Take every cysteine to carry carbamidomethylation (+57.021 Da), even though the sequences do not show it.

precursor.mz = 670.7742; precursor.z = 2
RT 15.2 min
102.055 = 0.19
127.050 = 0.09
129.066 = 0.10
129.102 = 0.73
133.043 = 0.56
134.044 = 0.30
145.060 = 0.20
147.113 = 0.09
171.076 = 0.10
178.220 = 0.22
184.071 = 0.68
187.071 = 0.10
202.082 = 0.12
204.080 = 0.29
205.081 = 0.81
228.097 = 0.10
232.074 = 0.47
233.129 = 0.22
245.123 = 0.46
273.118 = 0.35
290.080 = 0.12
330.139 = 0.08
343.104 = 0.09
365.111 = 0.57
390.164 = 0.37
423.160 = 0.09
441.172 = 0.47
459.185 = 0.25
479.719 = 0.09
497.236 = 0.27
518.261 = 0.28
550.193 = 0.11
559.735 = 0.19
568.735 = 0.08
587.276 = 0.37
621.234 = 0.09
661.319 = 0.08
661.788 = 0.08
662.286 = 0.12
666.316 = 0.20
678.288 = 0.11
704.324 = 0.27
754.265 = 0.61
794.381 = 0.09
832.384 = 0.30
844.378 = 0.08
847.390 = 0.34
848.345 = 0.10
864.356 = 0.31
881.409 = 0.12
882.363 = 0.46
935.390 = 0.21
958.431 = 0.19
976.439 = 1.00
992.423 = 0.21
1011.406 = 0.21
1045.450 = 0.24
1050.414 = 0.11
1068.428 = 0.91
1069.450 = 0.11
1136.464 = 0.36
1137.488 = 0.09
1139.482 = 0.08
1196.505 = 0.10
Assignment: GSGAGEKPYECAD (almost certain)
Molecular formula: C54H81N15O23S | Precursor neutral mass: 1339.534 Da | Specificity: one end was not made by the enzyme | Residues whose order the peaks leave open: G1-S2, P8-Y9
Ion assignments: b10 = 976.439; y9 = 1068.428; y2 = 205.081; b3-H2O = 184.071; y6 = 754.265; y3 = 365.111; imm C(cam) = 133.043; internal CA = 232.074; b6-H2O = 441.172; a4 = 245.123; y7 = 882.363; b7 = 587.276; internal PYE = 390.164; b11 = 1136.464; b4 = 273.118; b9 = 847.390; y7-H2O = 864.356; y1 = 134.044; internal CA-CO = 204.080; internal EKPY = 518.261; b6 = 459.185; y8 = 1011.406; b2 = 145.060; b8-H2O = 666.316; b10-H2O = 958.431; b11-H2O++ = 559.735; imm E = 102.055; b3 = 202.082; internal EC = 290.080; y9-H2O = 1050.414; internal PYEC = 550.193; y2-H2O = 187.071; internal GA = 129.066; b10-H2O++ = 479.719; internal PYECA = 621.234; b2-H2O = 127.050; b5 = 330.139; b11++ = 568.735

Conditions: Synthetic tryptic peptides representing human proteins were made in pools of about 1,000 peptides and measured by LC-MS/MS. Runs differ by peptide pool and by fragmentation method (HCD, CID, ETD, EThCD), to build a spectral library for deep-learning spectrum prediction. Recorded for this sample: run type: standard; material: synthetic tryptic peptide pool. The peptide ions were fragmented by HCD; the mass spectrometer was Orbitrap Fusion ETD. Sample: chemically synthesised peptides.